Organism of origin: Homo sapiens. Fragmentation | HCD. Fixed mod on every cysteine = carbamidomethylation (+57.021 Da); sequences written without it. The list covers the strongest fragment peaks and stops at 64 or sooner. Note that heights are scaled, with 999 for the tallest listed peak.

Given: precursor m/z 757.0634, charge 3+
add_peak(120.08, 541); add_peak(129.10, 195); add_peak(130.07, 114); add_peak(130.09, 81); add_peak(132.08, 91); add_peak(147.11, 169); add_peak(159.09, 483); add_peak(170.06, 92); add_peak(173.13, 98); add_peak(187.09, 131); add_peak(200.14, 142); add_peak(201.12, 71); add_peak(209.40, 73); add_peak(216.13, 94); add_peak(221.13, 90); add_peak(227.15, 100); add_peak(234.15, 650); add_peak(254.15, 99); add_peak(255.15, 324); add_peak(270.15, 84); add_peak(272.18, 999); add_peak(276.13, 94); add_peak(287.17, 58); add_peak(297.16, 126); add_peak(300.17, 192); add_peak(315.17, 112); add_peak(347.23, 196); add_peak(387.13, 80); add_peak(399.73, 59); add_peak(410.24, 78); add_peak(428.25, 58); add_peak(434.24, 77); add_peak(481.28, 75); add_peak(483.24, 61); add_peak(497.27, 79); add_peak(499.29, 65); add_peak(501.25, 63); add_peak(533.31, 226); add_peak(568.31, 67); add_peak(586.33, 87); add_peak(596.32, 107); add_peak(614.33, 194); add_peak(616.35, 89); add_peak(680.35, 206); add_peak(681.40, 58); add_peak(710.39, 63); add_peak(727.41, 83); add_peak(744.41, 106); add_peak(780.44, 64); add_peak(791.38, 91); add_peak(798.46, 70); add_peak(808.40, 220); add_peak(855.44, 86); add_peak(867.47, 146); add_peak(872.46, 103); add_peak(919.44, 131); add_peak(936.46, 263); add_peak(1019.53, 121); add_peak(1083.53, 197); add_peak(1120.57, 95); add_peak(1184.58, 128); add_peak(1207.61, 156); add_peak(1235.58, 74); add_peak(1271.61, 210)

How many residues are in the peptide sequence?
20 amino acid residues.

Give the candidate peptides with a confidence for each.
WIGGSILASLSTFQQM[Oxidation]WISK
How sure: almost certain, 99%
Lower-ranked matches: none in contention

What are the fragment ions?
immonium F (120.08); y(1)-H2O (129.10); y(1)-NH3 (130.09); y(1) (147.11); immonium W (159.09); int. SI-CO (173.13); int. SI (201.12); y(2)-H2O (216.13); y(2) (234.15); a(2) (272.18); int. FQ (276.13); b(2) (300.17); int. IGGS (315.17); y(3) (347.23); b(5)-H2O (483.24); b(5) (501.25); y(4) (533.31); a(6) (586.33); b(6)-H2O (596.32); b(6) (614.33); y(5)-CH4SO (616.35); y(5) (680.35); b(7) (727.41); y(6)-CH4SO (744.41); b(8)-H2O (780.44); y(6)-NH3 (791.38); b(8) (798.46); y(6) (808.40); b(9)-H2O (867.47); y(7)-CH4SO (872.46); y(7)-NH3 (919.44); y(7) (936.46); y(8)-CH4SO (1019.53); y(8) (1083.53); y(9) (1184.58); y(10)-CH4SO (1207.61); y(10) (1271.61)

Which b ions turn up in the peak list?
b2, b5, b6, b7 and b8.

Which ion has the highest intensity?
The signal at m/z 272.18 is annotated a(2): the first 2 residues (WI), charge 1+, minus CO.

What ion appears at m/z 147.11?
Ion y(1) is the peak at m/z 147.11: the last residue (K), charge 1+.